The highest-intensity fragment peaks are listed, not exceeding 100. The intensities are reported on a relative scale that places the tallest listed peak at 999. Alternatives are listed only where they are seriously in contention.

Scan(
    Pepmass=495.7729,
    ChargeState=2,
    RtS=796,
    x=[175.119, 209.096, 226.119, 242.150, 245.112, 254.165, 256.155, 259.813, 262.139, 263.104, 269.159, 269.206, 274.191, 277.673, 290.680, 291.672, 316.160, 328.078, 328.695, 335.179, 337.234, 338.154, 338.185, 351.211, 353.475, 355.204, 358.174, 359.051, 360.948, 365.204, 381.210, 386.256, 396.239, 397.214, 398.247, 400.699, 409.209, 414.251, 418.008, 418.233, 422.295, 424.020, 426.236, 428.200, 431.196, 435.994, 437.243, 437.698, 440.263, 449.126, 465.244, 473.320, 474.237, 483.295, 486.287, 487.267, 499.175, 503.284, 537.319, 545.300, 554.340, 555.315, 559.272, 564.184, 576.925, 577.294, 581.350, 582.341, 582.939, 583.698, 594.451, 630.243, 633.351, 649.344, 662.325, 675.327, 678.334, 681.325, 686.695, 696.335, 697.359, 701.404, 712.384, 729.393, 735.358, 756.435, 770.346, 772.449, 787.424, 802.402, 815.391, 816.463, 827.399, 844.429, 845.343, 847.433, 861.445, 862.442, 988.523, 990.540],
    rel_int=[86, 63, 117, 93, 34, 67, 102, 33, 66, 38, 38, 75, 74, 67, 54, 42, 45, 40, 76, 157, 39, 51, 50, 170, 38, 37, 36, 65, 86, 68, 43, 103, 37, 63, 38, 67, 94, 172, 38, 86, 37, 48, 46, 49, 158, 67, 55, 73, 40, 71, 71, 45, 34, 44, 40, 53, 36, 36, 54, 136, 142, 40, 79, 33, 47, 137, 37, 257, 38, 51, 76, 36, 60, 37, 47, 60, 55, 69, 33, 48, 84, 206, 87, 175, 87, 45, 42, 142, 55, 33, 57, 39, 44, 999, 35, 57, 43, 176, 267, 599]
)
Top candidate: RKEPAFDK (likely)
Observed mass: 989.531 Da
Peak annotations: y2-NH3 (245.112), b4²⁺ (256.155), y2 (262.139), b5²⁺ (291.672), b6²⁺ (365.204), a3 (386.256), b3-H2O (396.239), b3-NH3 (397.214), y3 (409.209), b3 (414.251), internal-KEPA (426.236), internal-PAFD (431.196), p-NH3²⁺ (487.267), a5 (554.340), y5 (577.294), b5 (582.341), a6 (701.404), b6-NH3 (712.384), b6 (729.393), b7-NH3 (827.399), b7 (844.429), p (990.540)

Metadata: Biological source: Rattus norvegicus. Liver tissue homogenized and lyophilized; bile after 6 h perfusion; FASP digestion and desalting; nanoHPLC (UltiMate 3000) coupled to ESI-QTOF Impact II; ProteinScape label-free quantification, emPAI for bile. Conditions of this sample: strain: Sprague-Dawley; material: liver tissue. Cleavage enzyme: trypsin. Source instrument: impact II.